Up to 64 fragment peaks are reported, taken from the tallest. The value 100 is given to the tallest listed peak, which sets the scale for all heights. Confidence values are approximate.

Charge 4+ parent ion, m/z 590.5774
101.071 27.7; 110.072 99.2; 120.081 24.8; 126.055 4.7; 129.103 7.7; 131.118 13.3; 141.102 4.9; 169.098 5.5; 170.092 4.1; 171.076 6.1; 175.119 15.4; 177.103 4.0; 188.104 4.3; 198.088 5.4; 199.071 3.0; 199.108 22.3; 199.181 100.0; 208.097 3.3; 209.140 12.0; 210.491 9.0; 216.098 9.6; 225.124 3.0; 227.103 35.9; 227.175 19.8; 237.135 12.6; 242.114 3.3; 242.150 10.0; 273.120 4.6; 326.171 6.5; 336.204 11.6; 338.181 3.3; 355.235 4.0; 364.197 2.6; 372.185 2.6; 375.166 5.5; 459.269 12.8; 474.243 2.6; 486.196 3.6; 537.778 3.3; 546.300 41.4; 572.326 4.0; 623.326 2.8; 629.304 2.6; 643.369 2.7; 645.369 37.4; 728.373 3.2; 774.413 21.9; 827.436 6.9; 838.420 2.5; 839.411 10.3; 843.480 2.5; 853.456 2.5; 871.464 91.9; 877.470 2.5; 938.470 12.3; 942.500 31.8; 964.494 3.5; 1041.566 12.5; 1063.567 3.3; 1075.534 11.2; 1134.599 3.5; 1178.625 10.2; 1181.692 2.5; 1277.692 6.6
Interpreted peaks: y1 175.119 | y4 459.269 | y5 546.300 | y6 645.369 | y7 774.413 | y8 871.464 | y9 942.500 | y10 1041.566 | y11 1178.625 | y12 1277.692 | b2 227.175 | b3 355.235 | y8-H2O 853.456 | a2 199.181 | int(AP-CO) 141.102 | int(AP) 169.098 | int(QS-CO) 188.104 | int(QS-H2O) 198.088 | int(PE-CO) 199.108 | int(VH-CO) 209.140 | int(QS) 216.098 | int(PE) 227.103 | int(VH) 237.135 | int(LQ) 242.150 | int(QSG) 273.120 | int(PEV) 326.171 | int(VHV) 336.204 | int(TVH) 338.181 | int(VSGQ) 372.185 | imm. Q 101.071 | imm. H 110.072 | imm. F 120.081
Possible peptides:
1. LLQSGFTVHVVHVAPEVSGQVR (very high)
Modified residues: none
Formula: C106H171N31O30
Monoisotopic mass: 2358.2808 Da
Precursor mass error: -0.1 ppm
Bond coverage: 12 of 21
Neutral mass: 2358.280 Da
Residues whose order the peaks leave open: S4-V10, G19-V21

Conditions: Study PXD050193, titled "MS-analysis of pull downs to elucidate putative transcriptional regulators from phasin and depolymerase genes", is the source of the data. Derived from Cupriavidus necator H16. Sample conditions: strain: Re2058/pCB113 (derived from H16); material: promoter pull-down eluate from crude protein extract; medium: mineral salts medium with canola oil and urea; treatment: promoter DNA pull-down. Protease used: trypsin. For these measurements the instrument was Q Exactive HF. These are deconvoluted peaks, so an ion of higher charge, the precursor included, can appear at its 1+ m/z.